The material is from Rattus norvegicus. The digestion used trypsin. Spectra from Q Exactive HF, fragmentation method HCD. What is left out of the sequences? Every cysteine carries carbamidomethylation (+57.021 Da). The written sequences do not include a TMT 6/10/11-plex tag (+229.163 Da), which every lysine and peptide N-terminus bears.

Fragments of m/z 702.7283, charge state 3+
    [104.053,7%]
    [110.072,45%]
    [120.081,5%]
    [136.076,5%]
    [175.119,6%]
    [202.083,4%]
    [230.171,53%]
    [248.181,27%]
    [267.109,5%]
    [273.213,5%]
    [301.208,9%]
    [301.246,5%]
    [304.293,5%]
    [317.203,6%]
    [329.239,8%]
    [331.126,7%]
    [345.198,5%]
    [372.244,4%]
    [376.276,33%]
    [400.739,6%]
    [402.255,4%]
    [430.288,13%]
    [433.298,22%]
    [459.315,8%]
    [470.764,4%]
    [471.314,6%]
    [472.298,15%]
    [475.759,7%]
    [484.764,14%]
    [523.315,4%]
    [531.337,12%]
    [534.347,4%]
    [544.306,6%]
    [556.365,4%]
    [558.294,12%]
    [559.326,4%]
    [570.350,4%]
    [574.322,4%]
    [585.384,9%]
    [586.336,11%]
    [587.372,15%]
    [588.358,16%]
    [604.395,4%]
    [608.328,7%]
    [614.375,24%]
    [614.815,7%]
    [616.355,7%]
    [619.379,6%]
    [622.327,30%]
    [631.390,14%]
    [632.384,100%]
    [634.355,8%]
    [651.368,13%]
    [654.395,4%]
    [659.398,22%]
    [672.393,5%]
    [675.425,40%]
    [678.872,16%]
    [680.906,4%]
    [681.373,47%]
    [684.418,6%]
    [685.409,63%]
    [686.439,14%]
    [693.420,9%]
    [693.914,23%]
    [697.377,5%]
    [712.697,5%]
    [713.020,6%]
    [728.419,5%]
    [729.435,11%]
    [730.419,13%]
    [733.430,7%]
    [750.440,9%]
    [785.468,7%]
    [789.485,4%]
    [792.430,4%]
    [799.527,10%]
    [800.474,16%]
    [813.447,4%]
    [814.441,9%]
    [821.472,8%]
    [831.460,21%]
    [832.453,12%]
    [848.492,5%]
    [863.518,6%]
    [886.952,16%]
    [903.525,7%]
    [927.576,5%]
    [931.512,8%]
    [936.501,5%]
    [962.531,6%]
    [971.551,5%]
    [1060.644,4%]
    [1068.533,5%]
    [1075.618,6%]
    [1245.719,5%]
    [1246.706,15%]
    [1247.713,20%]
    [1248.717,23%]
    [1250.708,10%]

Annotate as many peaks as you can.
y1+	376.276
y2+	523.315
y3+	651.368
y4+	750.440
y5+	863.518
b3+	574.322
b5+	730.419
b6+	831.460
b7++	484.764
b8++	558.294
b9++	622.327
b10++	678.872
b12++	792.430
y2-CH4SO+	459.315
y3-CH4SO+	587.372
y3-NH3+	634.355
y4-CH4SO+	686.439
y5-CH4SO+	799.527
b6-H2O+	813.447
b7-H2O++	475.759
immonium M	104.053
immonium H	110.072
immonium F	120.081
cleaved tag	230.171

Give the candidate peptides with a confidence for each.
CAIGVTHFQLVQM(ox)K
Confidence: 0.99
Competing matches: -

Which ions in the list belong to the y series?
y1, y2, y3, y4 and y5.

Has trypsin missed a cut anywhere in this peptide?
No missed cleavages.

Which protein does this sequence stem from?
Golgi apparatus protein 1 (Glg1, Q62638), residues 726 to 739.